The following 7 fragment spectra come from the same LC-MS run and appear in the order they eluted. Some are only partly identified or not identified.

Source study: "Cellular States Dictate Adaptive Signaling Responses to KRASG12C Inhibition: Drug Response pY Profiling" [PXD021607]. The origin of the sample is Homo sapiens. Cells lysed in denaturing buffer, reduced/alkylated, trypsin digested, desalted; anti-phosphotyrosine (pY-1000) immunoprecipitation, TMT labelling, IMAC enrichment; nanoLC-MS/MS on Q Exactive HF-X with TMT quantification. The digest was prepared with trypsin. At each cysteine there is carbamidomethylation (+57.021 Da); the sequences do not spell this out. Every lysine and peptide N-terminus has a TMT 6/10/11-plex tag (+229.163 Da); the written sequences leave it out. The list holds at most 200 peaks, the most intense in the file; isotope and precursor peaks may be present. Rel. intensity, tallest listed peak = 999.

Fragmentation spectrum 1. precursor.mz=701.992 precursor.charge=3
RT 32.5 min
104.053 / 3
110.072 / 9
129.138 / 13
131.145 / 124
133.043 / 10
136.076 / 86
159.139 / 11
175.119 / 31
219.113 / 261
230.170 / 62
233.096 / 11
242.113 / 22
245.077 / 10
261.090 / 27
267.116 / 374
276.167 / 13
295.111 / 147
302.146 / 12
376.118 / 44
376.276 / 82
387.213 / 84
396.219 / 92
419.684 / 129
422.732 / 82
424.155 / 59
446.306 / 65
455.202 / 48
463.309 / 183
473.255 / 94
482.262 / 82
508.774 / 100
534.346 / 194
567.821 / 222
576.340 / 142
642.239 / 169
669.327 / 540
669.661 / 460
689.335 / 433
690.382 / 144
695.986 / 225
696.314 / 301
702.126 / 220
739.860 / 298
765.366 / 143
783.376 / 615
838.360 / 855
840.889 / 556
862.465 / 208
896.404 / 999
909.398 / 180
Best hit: AFQNTATACAPVSHY[+79.9663]R selected as M+1
Confidence: 0.50
Explained peaks: 175.119 -> y1, 642.239 -> y4, 838.360 -> y6, 419.684 -> y6++, 909.398 -> y7, 455.202 -> y7++, 576.340 -> b3, 690.382 -> b4, 862.465 -> b6, 695.986 -> prec-NH3+++, 110.072 -> imm(H), 133.043 -> imm(C(cam)), 136.076 -> imm(Y), 230.170 -> whole tag, 129.138 -> tag reporter, 131.145 -> tag reporter, 696.314 -> prec-NH3+++ M+1

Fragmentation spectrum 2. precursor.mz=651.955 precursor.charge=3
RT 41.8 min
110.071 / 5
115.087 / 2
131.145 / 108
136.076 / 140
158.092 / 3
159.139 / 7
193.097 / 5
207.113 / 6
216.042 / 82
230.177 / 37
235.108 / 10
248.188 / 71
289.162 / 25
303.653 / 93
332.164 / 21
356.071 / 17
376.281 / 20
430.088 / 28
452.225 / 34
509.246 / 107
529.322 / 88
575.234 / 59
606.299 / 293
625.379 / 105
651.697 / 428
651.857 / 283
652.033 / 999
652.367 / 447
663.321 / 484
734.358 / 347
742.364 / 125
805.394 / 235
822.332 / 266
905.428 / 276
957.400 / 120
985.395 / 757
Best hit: YY[+79.9663]EGYYAAGPGYGGR selected as M+1
Confidence: 0.70
Lower-ranked matches: Y[+79.9663]YEGYYAAGPGYGGR selected as M+1 (0.20); YYEGY[+79.9663]YAAGPGYGGR selected as M+1 (0.05)
Explained peaks (best match): 289.162 -> y3, 452.225 -> y4, 509.246 -> y5, 606.299 -> y6, 303.653 -> y6++, 663.321 -> y7, 332.164 -> y7++, 734.358 -> y8, 805.394 -> y9, 822.332 -> b4, 985.395 -> b5, 158.092 -> y1-NH3, 957.400 -> a5, 207.113 -> int. YA-CO, 235.108 -> int. YA, 136.076 -> imm(Y), 216.042 -> imm(Y(ph)), 131.145 -> tag reporter

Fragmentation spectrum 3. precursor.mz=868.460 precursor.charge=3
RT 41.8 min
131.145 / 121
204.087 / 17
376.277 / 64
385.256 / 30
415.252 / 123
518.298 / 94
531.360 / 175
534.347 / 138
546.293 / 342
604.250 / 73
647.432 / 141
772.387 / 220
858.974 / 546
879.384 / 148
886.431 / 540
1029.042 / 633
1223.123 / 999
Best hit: GQMPENPY[+79.9663]SEVGKIASK selected as M+1
Confidence: 0.98
Explained peaks: 376.277 -> y1, 534.347 -> y3, 647.432 -> y4, 531.360 -> y6++, 858.974 -> y11++, 1029.042 -> y14++, 415.252 -> b2, 546.293 -> b3, 772.387 -> b5, 886.431 -> b6, 518.298 -> a3, 131.145 -> tag reporter

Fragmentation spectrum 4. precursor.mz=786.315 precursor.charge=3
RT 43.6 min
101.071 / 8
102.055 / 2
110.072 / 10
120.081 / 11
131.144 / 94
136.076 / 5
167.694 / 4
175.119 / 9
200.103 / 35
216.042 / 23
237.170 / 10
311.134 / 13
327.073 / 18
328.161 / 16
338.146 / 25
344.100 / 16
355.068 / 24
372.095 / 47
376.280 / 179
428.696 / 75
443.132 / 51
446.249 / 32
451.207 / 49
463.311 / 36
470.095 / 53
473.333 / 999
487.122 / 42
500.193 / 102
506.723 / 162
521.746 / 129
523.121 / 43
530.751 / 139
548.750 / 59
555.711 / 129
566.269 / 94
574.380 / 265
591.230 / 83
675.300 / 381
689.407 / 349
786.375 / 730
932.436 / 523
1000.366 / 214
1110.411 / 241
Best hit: TDS[+79.9663]CSS[+79.9663]AQAQY[+79.9663]DTPK
Confidence: 0.45
Lower-ranked matches: TDSCS[+79.9663]S[+79.9663]AQAQY[+79.9663]DTPK (0.30); TDS[+79.9663]CS[+79.9663]SAQAQY[+79.9663]DTPK (0.15)
Explained peaks (best match): 376.280 -> y1, 473.333 -> y2, 237.170 -> y2++, 574.380 -> y3, 689.407 -> y4, 932.436 -> y5, 530.751 -> y6++, 566.269 -> y7++, 446.249 -> b2, 521.746 -> y6-H2O++, 675.300 -> b4-H3PO4, 1000.366 -> b7-H3PO4, 200.103 -> int. AQ, 328.161 -> int. QAQ, 372.095 -> int. QY[+79.9663], 101.071 -> imm(Q), 136.076 -> imm(Y), 216.042 -> imm(Y(ph)), 131.144 -> tag reporter

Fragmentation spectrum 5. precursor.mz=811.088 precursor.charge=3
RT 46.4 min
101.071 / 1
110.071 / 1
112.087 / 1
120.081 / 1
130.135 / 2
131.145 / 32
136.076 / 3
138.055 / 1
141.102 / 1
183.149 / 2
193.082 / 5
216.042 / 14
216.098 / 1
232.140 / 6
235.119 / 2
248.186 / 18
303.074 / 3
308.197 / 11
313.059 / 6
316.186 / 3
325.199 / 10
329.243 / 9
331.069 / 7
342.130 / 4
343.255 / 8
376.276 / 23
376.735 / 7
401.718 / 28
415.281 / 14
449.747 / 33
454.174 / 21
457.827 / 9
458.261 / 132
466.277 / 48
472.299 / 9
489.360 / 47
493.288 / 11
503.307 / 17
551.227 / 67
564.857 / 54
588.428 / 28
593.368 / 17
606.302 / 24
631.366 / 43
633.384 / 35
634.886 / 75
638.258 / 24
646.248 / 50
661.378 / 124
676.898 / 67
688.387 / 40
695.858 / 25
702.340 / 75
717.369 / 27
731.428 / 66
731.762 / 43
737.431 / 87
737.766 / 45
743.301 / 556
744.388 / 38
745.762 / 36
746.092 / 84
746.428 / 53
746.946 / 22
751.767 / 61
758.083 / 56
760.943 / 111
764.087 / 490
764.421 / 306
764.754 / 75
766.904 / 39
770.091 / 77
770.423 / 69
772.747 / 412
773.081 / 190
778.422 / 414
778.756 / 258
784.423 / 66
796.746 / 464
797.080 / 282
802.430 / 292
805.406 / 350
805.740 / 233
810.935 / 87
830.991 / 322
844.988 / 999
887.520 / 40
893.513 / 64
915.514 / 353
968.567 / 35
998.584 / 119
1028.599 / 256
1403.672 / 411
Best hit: VSSQGNLIPARPAPAPPLY[+79.9663]SS
Confidence: 0.90
Explained peaks: 193.082 -> y2, 646.248 -> y5, 743.301 -> y6, 1403.672 -> y13, 702.340 -> y13++, 329.243 -> b1, 503.307 -> b3, 631.366 -> b4, 688.387 -> b5, 802.430 -> b6, 915.514 -> b7, 1028.599 -> b8, 676.898 -> b11++, 760.943 -> b13++, 844.988 -> b15++, 893.513 -> b16++, 998.584 -> b18++, 784.423 -> b6-H2O, 887.520 -> a7, 778.422 -> prec-H3PO4+++, 805.406 -> prec-NH3+++, 216.098 -> int. SQ, 303.074 -> int. Y[+79.9663]S-CO, 308.197 -> int. PPL, 313.059 -> int. Y[+79.9663]S-H2O, 325.199 -> int. PAR, 331.069 -> int. Y[+79.9663]S, 454.174 -> int. PLY[+79.9663], 493.288 -> int. PARPA, 551.227 -> int. PPLY[+79.9663], 638.258 -> int. PPLY[+79.9663]S, 101.071 -> imm(Q), 112.087 -> imm(R-NH3), 136.076 -> imm(Y), 216.042 -> imm(Y(ph)), 130.135 -> tag reporter, 131.145 -> tag reporter, 778.756 -> prec-H3PO4+++ M+1, 805.740 -> prec-NH3+++ M+1

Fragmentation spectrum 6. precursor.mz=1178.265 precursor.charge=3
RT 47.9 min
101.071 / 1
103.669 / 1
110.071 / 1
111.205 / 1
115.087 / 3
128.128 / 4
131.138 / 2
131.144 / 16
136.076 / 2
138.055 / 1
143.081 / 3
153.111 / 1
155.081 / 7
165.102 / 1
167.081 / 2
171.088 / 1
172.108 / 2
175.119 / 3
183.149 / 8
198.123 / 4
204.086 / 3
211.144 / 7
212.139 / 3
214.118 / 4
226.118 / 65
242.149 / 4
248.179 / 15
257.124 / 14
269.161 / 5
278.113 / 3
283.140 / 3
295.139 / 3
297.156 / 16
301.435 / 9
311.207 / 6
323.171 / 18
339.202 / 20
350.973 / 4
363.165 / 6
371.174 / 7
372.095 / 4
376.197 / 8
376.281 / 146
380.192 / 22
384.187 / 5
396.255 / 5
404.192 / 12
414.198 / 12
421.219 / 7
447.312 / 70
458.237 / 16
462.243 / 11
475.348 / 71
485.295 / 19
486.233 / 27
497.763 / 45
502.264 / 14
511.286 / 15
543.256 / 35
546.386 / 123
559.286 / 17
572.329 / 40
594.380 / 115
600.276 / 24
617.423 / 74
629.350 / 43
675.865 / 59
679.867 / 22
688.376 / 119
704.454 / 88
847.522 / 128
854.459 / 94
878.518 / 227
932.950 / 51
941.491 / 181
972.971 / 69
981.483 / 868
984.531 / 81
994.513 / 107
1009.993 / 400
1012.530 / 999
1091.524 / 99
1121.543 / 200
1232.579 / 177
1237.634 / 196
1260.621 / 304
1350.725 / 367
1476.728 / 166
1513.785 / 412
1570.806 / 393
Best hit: GPTSGPQSAPQIYGPPQYNIQY[+79.9663]SSSAAVK selected as M+1
Confidence: 0.99
Explained peaks: 376.281 -> y1, 475.348 -> y2, 546.386 -> y3, 617.423 -> y4, 704.454 -> y5, 878.518 -> y7, 1121.543 -> y8, 1476.728 -> y11, 932.950 -> y14++, 981.483 -> y15++, 1009.993 -> y16++, 1091.524 -> y17++, 1260.621 -> y20++, 485.295 -> b3, 572.329 -> b4, 629.350 -> b5, 854.459 -> b7, 941.491 -> b8, 1012.530 -> b9, 1237.634 -> b11, 1350.725 -> b12, 1513.785 -> b13, 1570.806 -> b14, 1232.579 -> y9-NH3, 972.971 -> y15-NH3++, 994.513 -> b9-H2O, 984.531 -> a9, 115.087 -> int. AA-CO, 143.081 -> int. AA, 155.081 -> int. GP, 198.123 -> int. PQ-CO, 226.118 -> int. PQ, 242.149 -> int. QI, 278.113 -> int. YN, 283.140 -> int. GPQ, 297.156 -> int. APQ, 323.171 -> int. PPQ, 339.202 -> int. PQI, 372.095 -> int. QY[+79.9663], 380.192 -> int. GPPQ, 384.187 -> int. PQSA, 486.233 -> int. PPQY, 502.264 -> int. PQIY, 559.286 -> int. PQIYG, 600.276 -> int. PPQYN, 101.071 -> imm(Q), 136.076 -> imm(Y), 128.128 -> tag reporter, 131.138 -> tag reporter, 131.144 -> tag reporter

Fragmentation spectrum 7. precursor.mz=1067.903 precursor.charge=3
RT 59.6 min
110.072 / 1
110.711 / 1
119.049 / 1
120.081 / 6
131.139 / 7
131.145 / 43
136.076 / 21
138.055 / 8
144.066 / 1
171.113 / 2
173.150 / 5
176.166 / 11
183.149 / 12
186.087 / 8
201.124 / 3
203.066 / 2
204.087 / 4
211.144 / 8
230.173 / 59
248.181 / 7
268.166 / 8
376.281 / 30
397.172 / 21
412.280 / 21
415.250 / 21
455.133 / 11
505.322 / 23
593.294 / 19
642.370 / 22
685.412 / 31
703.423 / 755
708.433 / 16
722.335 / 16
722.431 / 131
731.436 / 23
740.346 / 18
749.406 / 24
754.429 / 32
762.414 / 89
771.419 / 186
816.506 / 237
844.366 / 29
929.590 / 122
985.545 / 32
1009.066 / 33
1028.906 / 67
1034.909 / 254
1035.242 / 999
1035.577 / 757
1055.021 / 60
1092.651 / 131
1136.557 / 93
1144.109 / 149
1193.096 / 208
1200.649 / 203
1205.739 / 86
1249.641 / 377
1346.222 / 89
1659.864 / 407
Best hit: S[+79.9663]LTETELTKPNY[+79.9663]LYLLPTEK selected as M+1
Confidence: 0.99
Explained peaks: 376.281 -> y1, 505.322 -> y2, 703.423 -> y4, 816.506 -> y5, 929.590 -> y6, 1092.651 -> y7, 1205.739 -> y8, 1659.864 -> y11, 1009.066 -> y12++, 1346.222 -> y18++, 397.172 -> b1, 740.346 -> b4, 771.419 -> b9++, 1055.021 -> b13++, 1136.557 -> b14++, 1193.096 -> b15++, 1249.641 -> b16++, 685.412 -> y4-H2O, 412.280 -> b2-H3PO4, 593.294 -> b3-H2O, 642.370 -> b4-H3PO4, 722.335 -> b4-H2O, 985.545 -> b7-H3PO4, 722.431 -> b9-H3PO4++, 762.414 -> b9-H2O++, 1144.109 -> b15-H3PO4++, 1200.649 -> b16-H3PO4++, 1034.909 -> prec-H3PO4+++, 183.149 -> int. LP-CO, 211.144 -> int. LP, 455.133 -> int. PNY[+79.9663], 844.366 -> int. PNY[+79.9663]LYL, 136.076 -> imm(Y), 230.173 -> whole tag, 131.139 -> tag reporter, 131.145 -> tag reporter, 1035.242 -> prec-H3PO4+++ M+1, 1035.577 -> prec-H3PO4+++ M+2